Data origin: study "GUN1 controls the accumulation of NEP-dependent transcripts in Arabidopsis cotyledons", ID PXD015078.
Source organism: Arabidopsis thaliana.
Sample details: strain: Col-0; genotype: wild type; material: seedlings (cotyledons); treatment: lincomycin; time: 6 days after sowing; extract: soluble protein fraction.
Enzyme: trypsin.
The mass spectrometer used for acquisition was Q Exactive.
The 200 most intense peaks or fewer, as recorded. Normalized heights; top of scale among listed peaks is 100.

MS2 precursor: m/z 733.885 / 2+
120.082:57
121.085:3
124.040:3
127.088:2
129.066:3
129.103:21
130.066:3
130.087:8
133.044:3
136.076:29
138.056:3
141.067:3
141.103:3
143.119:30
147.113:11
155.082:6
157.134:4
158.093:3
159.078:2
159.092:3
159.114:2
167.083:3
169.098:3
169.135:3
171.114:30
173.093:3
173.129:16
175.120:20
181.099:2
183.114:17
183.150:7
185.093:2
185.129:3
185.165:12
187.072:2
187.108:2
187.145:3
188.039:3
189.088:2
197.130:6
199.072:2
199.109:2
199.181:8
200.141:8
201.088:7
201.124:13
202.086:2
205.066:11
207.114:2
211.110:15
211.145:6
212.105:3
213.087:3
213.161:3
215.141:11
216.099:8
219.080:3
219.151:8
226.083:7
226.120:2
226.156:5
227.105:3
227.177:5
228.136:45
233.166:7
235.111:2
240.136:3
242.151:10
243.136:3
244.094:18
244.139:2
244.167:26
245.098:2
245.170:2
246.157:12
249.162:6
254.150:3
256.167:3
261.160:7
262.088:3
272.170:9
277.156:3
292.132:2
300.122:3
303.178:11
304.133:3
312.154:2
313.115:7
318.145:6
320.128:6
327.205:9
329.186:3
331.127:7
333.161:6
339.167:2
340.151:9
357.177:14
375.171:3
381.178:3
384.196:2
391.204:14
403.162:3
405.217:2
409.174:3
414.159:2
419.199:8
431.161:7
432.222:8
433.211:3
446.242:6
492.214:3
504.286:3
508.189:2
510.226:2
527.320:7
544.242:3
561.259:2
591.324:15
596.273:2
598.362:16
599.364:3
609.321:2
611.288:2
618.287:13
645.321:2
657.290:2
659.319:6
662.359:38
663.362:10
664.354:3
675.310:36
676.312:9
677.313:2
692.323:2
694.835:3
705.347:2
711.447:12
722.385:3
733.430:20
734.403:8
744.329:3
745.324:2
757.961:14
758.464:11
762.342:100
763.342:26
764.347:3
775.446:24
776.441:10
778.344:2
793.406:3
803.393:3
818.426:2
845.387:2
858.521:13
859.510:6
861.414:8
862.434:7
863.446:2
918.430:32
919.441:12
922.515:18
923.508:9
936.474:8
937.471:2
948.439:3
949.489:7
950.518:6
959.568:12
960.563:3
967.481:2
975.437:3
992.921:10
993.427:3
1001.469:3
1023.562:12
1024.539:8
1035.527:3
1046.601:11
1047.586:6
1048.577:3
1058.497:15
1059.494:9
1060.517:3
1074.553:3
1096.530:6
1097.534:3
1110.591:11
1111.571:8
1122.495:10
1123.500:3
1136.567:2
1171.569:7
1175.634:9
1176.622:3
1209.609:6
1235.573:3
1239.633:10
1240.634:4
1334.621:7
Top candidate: LNESTFIASLM(+15.99)PK
Conf.: 50%
Other possibilities: LNESTFLASLM(+15.99)PK 50%
Mass alone cannot separate the I and L versions.
Interpreted peaks, taking the likeliest candidate:
120.082,Imm-F
121.085,Imm-F isotope
129.103,y1-H2O
130.087,y1-NH3
147.113,y1
200.141,a2
211.110,b2-NH3
226.156,y2-H2O
228.136,b2
244.167,y2
245.170,y2 isotope
313.115,int(NES-H2O)
327.205,y3-CH4SO
329.186,a3
331.127,int(NES)
339.167,b3-H2O
340.151,b3-NH3
357.177,b3
391.204,y3
419.199,int(ASLM(+15.99))
504.286,y4
527.320,y5-CH4SO
591.324,y5
598.362,y6-CH4SO
599.364,y6-CH4SO isotope
662.359,y6
663.362,y6 isotope
675.310,b6-NH3
676.312,b6-NH3 isotope
677.313,b6-NH3 2nd isotope
692.323,b6
711.447,y7-CH4SO
775.446,y7
922.515,y8
959.568,y9-CH4SO
960.563,y9-CH4SO isotope
1023.562,y9
1046.601,y10-CH4SO
1110.591,y10
1175.634,y11-CH4SO
1239.633,y11
1240.634,y11 isotope